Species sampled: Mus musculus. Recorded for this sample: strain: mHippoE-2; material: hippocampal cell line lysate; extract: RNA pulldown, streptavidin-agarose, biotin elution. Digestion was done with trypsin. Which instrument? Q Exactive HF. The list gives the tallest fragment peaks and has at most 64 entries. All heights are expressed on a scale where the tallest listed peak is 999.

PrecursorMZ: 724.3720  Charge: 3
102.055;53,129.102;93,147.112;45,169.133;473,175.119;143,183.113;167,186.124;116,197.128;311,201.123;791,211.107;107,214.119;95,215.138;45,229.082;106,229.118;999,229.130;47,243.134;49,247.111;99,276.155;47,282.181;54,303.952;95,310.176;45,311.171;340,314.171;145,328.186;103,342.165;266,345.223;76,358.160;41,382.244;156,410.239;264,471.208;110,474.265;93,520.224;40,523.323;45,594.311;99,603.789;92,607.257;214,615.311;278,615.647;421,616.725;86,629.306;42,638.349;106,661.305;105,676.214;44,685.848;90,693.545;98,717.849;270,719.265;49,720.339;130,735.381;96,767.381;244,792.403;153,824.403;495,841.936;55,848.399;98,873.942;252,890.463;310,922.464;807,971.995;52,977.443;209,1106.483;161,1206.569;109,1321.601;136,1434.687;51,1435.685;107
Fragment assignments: 175.119 [y1]; 345.223 [y3]; 474.265 [y4]; 1206.569 [y10]; 603.789 [y10^2+]; 1321.601 [y11]; 661.305 [y11^2+]; 1434.687 [y12]; 717.849 [y12^2+]; 767.381 [y13^2+]; 824.403 [y14^2+]; 873.942 [y15^2+]; 922.464 [y16^2+]; 615.311 [y16^3+]; 971.995 [y17^2+]; 229.118 [b2]; 328.186 [b3]; 638.349 [b6]; 229.130 [y2-NH3]; 629.306 [y11-CH4SO^2+]; 685.848 [y12-CH4SO^2+]; 735.381 [y13-CH4SO^2+]; 792.403 [y14-CH4SO^2+]; 841.936 [y15-CH4SO^2+]; 890.463 [y16-CH4SO^2+]; 211.107 [b2-H2O]; 310.176 [b3-H2O]; 102.055 [a1]; 201.123 [a2]; 169.133 [VP-CO internal]; 186.124 [VN-CO internal]; 197.128 [VP internal]; 214.119 [VN internal]; 311.171 [PVN internal]; 410.239 [VPVN internal]; 523.323 [PVNVL internal]; 615.647 [y16^3+ 13C]
Putative IDs:
  EVVPVNVLDAQEEM(+15.99)KEVAR | almost certain
Modifications: oxidation on M14; Formula: C92H155N25O33S; Calculated mass: 2170.0940 Da; Backbone bonds with an ion: 11 of 18; Source protein: Bifunctional glutamate/proline--tRNA ligase (Eprs1, Q8CGC7); Location: 514-532; Taxon: Mus musculus; Order taken from the database: E1-V2, A10-K15, V17-A18